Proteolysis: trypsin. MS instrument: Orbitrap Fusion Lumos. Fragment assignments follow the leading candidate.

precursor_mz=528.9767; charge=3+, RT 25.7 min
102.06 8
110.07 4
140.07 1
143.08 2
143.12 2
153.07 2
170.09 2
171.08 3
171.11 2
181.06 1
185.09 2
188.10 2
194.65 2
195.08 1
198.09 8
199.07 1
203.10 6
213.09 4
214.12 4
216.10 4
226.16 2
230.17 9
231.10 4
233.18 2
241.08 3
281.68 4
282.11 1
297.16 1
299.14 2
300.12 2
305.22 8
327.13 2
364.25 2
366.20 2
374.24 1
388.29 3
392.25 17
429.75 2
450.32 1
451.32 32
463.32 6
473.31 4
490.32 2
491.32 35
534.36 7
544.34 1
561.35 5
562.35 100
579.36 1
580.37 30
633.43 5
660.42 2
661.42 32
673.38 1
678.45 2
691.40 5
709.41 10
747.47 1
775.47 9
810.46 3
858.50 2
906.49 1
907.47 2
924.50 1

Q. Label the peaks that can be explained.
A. b(3) (562.35); b(2) (491.32); y(1) (451.32); b(4) (661.42); y(2) (580.37); b(1) (392.25); y(3) (709.41); b(5) (775.47); int NT-H2O (198.09); cleaved tag (305.22); immonium E (102.06); a(3) (534.36); a(2) (463.32); int TE-CO (203.10); a(4) (633.43); y(3)-H2O (691.40); int TE-H2O (213.09); b(2)-H2O (473.31); int TE (231.10); y(2)-H2O²⁺ (281.68); int NT (216.10); int VN (214.12); y(4) (810.46); int NT-CO (188.10); int VA-CO (143.12); a(1) (364.25); int VA (171.11); y(1)²⁺ (226.16); y(5)-NH3 (907.47); b(6)-H2O (858.50); y(5) (924.50); b(3)-H2O (544.34); y(5)-H2O (906.49); a(5) (747.47)

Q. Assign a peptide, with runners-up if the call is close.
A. (tmtpro)-SVAVNTEEK(tmtpro)
Estimated confidence: 0.99

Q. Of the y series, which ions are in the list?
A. y1, y2, y3, y4 and y5.